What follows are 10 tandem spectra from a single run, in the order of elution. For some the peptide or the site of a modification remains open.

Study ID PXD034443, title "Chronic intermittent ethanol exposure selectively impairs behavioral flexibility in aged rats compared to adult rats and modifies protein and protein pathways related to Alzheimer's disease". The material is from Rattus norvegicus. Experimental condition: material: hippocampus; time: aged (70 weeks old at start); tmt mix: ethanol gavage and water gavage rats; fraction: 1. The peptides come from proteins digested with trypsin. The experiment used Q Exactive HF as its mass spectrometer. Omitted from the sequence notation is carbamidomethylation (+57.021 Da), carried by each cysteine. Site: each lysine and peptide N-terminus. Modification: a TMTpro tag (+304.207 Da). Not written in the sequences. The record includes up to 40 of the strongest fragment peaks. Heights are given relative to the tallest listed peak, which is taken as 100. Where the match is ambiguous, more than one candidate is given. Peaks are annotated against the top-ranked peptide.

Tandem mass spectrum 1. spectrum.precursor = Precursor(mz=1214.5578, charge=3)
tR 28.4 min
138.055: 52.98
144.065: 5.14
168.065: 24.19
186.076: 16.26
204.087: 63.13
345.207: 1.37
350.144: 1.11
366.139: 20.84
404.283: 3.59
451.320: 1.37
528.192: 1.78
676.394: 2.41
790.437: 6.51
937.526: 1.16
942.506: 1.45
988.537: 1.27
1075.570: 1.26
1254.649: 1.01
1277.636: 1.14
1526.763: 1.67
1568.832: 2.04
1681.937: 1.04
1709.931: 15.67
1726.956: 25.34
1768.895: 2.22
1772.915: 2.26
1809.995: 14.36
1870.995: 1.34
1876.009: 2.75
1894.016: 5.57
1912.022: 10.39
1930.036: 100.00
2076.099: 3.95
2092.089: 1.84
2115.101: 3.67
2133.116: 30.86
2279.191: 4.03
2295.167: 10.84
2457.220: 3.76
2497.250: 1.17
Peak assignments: ox HexNAc fragment 138.055 | ox HexNAc fragment 144.065 | ox HexNAc-2H2O 168.065 | ox HexNAc-H2O 186.076 | ox HexNAc 204.087 | ox HexHexNAc 366.139 | b1 404.283 | y1 451.320 | ox Hex2HexNAc 528.192 | b4 676.394 | b5 790.437 | y6 937.526 | b7 988.537 | b8 1075.570 | Y0 1726.956 | Y1 1930.036 | Y1+Fuc 2076.099 | Y2 2133.116 | Y2+Fuc 2279.191 | Y3 2295.167 | Y4 2457.220
Ranked matches:
1. VSGQNPTSSNK carrying about 1915 Da of N-glycan of unsettled composition - 90%

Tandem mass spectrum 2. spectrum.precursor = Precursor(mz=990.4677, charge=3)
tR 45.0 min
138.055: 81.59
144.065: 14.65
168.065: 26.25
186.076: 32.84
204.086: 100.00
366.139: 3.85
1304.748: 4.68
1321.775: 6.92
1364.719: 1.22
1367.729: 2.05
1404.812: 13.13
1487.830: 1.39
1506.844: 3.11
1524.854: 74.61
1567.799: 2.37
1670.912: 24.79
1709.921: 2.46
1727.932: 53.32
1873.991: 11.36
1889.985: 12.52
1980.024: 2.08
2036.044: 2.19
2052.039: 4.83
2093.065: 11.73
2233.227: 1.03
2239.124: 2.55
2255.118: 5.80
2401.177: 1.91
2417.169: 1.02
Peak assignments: none
Ranked matches: unassigned

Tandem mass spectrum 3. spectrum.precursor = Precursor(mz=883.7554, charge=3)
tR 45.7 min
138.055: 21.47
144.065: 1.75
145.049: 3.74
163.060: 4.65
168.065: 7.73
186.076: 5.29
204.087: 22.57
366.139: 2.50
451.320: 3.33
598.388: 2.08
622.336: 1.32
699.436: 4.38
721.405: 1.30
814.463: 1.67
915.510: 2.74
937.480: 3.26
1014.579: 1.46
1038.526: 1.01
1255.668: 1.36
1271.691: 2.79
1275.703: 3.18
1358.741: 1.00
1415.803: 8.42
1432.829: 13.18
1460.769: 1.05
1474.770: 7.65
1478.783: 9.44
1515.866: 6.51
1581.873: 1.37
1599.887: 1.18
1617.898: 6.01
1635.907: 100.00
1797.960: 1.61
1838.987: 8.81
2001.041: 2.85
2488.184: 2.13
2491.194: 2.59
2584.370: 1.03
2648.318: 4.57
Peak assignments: ox HexNAc fragment 138.055 | ox HexNAc fragment 144.065 | ox HexNAc-2H2O 168.065 | ox HexNAc-H2O 186.076 | ox HexNAc 204.087 | ox HexHexNAc 366.139 | y1 451.320 | y2 598.388 | y3 699.436 | y4 814.463 | y5 915.510 | y6 1014.579 | Y0 1432.829 | Y1 1635.907 | Y2 1838.987 | Y3 2001.041
Ranked matches:
1. N[+1216.4229]VTDTFK - 90%

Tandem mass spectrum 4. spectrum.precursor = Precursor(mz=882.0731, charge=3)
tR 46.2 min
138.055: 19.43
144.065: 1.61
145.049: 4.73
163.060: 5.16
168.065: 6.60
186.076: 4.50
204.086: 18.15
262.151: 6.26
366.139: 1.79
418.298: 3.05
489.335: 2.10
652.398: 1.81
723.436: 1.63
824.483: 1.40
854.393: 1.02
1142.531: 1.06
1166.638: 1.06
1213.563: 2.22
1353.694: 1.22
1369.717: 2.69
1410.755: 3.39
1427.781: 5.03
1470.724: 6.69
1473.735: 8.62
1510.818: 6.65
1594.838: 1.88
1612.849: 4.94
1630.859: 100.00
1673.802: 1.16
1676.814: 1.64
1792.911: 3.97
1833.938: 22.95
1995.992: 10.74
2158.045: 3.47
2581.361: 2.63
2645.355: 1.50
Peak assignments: ox HexNAc fragment 138.055 | ox HexNAc fragment 144.065 | ox HexNAc-2H2O 168.065 | ox HexNAc-H2O 186.076 | ox HexNAc 204.086 | y2 262.151 | ox HexHexNAc 366.139 | b1 418.298 | b2 489.335 | b3 652.398 | b4 723.436 | b5 824.483 | b8 1166.638 | Y0 1427.781 | Y1 1630.859 | Y2 1833.938 | Y3 1995.992 | Y4 2158.045
Ranked matches:
1. LAYATIN[+1216.4229]DSR - 90%

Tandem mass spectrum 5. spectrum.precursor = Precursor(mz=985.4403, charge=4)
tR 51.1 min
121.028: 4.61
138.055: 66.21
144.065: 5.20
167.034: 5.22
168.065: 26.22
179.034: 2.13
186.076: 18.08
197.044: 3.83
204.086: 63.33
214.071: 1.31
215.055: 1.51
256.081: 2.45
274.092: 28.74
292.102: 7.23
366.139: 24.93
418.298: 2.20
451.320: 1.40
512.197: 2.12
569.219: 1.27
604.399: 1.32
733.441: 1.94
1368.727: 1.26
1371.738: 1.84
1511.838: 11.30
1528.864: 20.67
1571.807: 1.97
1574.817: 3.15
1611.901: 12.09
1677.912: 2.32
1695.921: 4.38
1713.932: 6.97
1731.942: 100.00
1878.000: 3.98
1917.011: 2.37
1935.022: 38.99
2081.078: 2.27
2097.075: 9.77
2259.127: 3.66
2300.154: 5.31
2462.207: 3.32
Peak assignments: ox HexNAc fragment 138.055 | ox HexNAc fragment 144.065 | ox HexNAc-2H2O 168.065 | ox HexNAc-H2O 186.076 | ox HexNAc 204.086 | ox NeuAc-H2O 274.092 | ox NeuAc 292.102 | ox HexHexNAc 366.139 | b1 418.298 | y1 451.320 | ox HexHexNAcFuc 512.197 | b3 604.399 | b4 733.441 | Y0 1528.864 | Y1 1731.942 | Y1+Fuc 1878.000 | Y2 1935.022 | Y2+Fuc 2081.078 | Y3 2097.075 | Y4 2259.127
Ranked matches:
1. LSVECANK with an N-glycan of about 2409 Da, composition not settled, taking the precursor as the M+1 isotope peak - 90%

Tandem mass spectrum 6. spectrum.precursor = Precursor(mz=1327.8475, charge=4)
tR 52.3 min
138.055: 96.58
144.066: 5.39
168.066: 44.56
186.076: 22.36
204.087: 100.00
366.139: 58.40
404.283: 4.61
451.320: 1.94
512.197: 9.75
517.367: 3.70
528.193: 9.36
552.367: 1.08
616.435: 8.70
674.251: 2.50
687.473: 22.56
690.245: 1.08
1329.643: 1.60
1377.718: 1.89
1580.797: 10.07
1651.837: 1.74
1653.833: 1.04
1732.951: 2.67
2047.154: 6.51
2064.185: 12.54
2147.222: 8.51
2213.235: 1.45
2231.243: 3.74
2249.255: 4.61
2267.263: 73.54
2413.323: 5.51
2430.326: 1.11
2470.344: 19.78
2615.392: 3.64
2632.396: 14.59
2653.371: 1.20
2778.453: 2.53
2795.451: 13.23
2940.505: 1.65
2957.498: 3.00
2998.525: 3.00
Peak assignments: ox HexNAc fragment 138.055 | ox HexNAc fragment 144.066 | ox HexNAc-2H2O 168.066 | ox HexNAc-H2O 186.076 | ox HexNAc 204.087 | ox HexHexNAc 366.139 | b1 404.283 | y1 451.320 | ox HexHexNAcFuc 512.197 | b2 517.367 | ox Hex2HexNAc 528.193 | y2 552.367 | b3 616.435 | b4 687.473 | y10 1377.718 | Y0 2064.185 | Y1 2267.263 | Y1+Fuc 2413.323 | Y2 2470.344 | Y3 2632.396
Ranked matches:
1. VLVAPPSEEANTTK carrying about 3244 Da of N-glycan of unsettled composition - 90%

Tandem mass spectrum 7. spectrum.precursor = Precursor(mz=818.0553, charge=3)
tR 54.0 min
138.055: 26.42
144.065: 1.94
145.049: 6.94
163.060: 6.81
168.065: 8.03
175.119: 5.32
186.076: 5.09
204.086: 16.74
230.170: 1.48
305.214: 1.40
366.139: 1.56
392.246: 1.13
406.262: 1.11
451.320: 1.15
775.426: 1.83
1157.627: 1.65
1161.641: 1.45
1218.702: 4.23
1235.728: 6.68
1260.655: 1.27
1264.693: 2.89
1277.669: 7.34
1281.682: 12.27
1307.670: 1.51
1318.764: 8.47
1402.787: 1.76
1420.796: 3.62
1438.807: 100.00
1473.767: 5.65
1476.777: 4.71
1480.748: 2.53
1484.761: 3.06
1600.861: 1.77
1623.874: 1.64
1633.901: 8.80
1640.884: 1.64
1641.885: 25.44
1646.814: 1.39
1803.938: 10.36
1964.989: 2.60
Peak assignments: ox HexNAc fragment 138.055 | ox HexNAc fragment 144.065 | ox HexNAc-2H2O 168.065 | y1 175.119 | ox HexNAc-H2O 186.076 | ox HexNAc 204.086 | intact tag 305.214 | ox HexHexNAc 366.139 | b1 392.246 | Y0 1235.728 | Y1 1438.807 | Y2 1641.885 | Y3 1803.938
Ranked matches:
1. SIN[+1216.4229]LTLDR - 90%

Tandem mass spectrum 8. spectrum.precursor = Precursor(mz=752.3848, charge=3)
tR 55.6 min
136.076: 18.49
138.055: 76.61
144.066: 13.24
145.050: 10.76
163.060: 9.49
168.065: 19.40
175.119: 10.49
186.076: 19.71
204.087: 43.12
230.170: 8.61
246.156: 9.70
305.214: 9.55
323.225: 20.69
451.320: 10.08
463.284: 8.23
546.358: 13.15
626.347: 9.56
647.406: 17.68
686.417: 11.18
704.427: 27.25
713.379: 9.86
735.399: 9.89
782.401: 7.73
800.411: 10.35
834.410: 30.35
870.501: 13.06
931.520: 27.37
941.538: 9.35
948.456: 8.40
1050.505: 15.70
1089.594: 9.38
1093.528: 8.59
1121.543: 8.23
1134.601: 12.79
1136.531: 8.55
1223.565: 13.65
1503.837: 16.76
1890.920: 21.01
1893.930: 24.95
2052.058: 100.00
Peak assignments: imm. Y 136.076 | ox HexNAc fragment 138.055 | ox HexNAc fragment 144.066 | ox HexNAc-2H2O 168.065 | y1 175.119 | ox HexNAc-H2O 186.076 | ox HexNAc 204.087 | intact tag 305.214 | b2 463.284 | b3 626.347 | b4 713.379 | y7 735.399 | b5-18 782.401 | b5 800.411 | y9 931.520 | b7 1050.505 | y11 1089.594 | b8 1121.543 | Y0 2052.058
Ranked matches:
1. SAYSSYSAPVSSSLSVR plus O-linked sugar of composition HexNAc1 (+203.079 Da), site not determined - 90%

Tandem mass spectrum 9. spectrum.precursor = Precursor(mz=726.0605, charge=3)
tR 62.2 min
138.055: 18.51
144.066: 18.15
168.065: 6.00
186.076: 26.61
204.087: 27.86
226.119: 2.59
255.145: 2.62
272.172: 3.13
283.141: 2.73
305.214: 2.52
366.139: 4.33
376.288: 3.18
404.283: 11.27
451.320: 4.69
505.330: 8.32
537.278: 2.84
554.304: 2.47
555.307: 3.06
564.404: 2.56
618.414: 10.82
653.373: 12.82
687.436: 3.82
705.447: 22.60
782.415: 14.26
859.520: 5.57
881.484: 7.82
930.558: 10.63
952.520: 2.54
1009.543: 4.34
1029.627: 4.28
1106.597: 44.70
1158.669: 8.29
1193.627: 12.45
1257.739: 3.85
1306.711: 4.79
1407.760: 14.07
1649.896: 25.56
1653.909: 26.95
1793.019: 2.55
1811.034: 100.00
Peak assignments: ox HexNAc fragment 138.055 | ox HexNAc fragment 144.066 | ox HexNAc-2H2O 168.065 | ox HexNAc-H2O 186.076 | ox HexNAc 204.087 | QP internal 226.119 | y2-17 255.145 | y2 272.172 | PGQ internal 283.141 | intact tag 305.214 | ox HexHexNAc 366.139 | a1 376.288 | b1 404.283 | b2 505.330 | y5-17 537.278 | y5 554.304 | b3 618.414 | y6 653.373 | b4-18 687.436 | b4 705.447 | y7 782.415 | b6 859.520 | y8 881.484 | b7 930.558 | y9 952.520 | y10 1009.543 | b8 1029.627 | y11 1106.597 | b9 1158.669 | y12 1193.627 | b10 1257.739 | y13 1306.711 | y14 1407.760 | Y0 1811.034
Ranked matches:
1. VTISPGAVEVPGQPR and O-linked sugar of composition HexNAc1Hex1 (+365.132 Da), position not fixed by the fragments - 90%

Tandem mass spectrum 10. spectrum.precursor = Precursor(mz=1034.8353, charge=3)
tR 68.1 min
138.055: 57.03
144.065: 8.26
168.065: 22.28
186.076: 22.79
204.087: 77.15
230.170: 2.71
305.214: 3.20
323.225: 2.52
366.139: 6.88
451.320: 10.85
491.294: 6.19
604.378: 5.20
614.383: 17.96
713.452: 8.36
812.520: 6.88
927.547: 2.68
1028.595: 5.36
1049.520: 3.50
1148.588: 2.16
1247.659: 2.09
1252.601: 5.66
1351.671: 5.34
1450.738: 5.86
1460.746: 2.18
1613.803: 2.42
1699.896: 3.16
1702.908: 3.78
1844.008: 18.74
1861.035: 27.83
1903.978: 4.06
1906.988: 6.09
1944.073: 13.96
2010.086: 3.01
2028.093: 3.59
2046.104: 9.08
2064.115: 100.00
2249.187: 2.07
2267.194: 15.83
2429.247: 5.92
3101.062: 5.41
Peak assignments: ox HexNAc fragment 138.055 | ox HexNAc fragment 144.065 | ox HexNAc-2H2O 168.065 | ox HexNAc-H2O 186.076 | ox HexNAc 204.087 | intact tag 305.214 | ox HexHexNAc 366.139 | y1 451.320 | b1 491.294 | b2 604.378 | y2 614.383 | y3 713.452 | y4 812.520 | y5 927.547 | y6 1028.595 | b6 1049.520 | b7 1148.588 | b8 1247.659 | Y0 1861.035 | Y1 2064.115 | Y2 2267.194 | Y3 2429.247
Ranked matches:
1. WIN[+1241.4545]DTDVVYK - 90%